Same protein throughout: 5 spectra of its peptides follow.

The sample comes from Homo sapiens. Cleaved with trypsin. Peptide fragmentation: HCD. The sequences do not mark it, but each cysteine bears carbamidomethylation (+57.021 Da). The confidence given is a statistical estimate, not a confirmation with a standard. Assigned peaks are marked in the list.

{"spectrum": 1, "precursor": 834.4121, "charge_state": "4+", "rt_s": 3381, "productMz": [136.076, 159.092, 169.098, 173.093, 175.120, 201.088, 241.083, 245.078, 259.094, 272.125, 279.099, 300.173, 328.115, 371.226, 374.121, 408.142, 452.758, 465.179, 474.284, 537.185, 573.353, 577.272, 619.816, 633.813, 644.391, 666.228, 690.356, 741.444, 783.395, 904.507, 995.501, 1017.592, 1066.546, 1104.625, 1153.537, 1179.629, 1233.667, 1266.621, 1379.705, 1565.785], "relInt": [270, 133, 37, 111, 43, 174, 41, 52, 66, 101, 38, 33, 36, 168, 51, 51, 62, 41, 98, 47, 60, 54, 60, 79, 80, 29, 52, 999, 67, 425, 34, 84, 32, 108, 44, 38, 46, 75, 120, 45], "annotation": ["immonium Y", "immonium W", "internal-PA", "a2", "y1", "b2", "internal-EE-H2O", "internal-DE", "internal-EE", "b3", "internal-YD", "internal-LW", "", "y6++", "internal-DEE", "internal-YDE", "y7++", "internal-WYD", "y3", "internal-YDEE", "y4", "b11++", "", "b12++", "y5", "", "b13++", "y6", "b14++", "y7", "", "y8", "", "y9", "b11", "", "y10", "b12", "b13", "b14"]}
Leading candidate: AEALDGAHLM(+15.99)QILWYDEEESLYPAVWLR
ID confidence: 99%

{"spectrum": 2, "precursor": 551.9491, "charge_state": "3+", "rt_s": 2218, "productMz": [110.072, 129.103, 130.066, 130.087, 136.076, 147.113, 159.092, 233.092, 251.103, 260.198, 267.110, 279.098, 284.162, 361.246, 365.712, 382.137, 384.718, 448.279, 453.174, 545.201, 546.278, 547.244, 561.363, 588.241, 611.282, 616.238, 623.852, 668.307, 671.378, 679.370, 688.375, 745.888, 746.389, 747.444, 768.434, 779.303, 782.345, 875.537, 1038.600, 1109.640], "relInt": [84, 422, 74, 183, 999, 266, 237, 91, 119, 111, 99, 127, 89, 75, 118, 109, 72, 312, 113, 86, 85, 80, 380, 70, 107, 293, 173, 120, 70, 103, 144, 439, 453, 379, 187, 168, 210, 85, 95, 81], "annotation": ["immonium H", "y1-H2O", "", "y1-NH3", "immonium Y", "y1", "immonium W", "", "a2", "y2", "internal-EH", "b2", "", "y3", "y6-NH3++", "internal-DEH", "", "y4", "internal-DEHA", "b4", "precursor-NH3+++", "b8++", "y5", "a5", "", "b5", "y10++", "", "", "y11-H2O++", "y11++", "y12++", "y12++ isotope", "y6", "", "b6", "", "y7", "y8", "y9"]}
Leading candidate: YDEHAYKWLSTLK
ID confidence: 99%

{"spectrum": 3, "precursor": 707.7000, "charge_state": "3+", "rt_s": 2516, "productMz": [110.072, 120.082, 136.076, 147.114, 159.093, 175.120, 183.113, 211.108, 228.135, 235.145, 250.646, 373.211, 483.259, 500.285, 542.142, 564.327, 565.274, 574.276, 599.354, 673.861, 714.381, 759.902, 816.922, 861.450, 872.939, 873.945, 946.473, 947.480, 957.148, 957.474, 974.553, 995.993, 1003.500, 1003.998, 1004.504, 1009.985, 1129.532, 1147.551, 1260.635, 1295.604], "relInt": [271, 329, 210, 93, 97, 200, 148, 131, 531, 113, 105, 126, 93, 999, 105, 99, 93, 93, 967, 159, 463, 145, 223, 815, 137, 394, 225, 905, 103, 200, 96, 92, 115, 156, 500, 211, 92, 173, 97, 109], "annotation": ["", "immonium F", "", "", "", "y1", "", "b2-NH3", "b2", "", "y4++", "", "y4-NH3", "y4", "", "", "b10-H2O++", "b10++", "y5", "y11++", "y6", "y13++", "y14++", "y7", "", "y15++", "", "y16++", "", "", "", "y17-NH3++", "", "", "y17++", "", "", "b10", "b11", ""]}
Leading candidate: INFNNATRDTIFDVPVER
ID confidence: 99%

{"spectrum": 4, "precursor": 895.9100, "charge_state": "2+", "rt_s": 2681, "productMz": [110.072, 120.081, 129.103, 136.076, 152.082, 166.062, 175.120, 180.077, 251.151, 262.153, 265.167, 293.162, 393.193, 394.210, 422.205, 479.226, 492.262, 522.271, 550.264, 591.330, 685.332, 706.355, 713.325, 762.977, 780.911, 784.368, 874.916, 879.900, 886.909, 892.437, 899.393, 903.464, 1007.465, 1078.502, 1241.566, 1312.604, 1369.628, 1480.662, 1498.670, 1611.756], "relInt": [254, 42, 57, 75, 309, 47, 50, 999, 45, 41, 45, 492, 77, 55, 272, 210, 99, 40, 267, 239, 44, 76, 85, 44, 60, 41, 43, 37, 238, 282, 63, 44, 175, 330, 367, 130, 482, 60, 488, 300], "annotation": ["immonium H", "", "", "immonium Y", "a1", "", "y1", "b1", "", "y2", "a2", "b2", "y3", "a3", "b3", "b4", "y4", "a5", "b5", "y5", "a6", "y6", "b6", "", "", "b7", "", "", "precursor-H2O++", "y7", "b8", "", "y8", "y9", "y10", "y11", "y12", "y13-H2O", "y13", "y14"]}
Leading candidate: (+42.01)-HLEGAYADWDVVMSR
ID confidence: 99%

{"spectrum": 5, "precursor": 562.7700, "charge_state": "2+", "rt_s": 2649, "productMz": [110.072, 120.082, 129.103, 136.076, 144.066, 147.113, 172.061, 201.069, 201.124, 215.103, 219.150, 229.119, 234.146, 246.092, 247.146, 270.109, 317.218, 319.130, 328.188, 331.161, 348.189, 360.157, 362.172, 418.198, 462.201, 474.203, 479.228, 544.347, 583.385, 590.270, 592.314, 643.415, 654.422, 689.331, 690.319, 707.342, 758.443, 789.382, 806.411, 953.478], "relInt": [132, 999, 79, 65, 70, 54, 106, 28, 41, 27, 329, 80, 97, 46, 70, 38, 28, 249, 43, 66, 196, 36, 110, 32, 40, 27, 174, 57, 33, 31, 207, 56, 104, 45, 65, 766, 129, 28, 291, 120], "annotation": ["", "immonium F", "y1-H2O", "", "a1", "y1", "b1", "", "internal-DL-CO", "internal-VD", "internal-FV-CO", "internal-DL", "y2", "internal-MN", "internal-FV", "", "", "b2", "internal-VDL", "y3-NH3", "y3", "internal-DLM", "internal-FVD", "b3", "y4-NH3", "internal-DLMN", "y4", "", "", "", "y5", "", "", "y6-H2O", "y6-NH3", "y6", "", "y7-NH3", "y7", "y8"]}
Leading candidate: (+42.01)-EFVDLMNSK
ID confidence: 99%

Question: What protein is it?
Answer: Gamma-butyrobetaine dioxygenase (BBOX1, O75936).

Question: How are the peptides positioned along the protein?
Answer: AEALDGAHLMQILWYDEEESLYPAVWLR (8-35), YDEHAYKWLSTLK (133-145), INFNNATRDTIFDVPVER (289-306), EFVDLMNSK (316-324), HLEGAYADWDVVMSR (361-375).

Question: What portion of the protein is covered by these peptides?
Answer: covered=83; length=387 residues; coverage=21%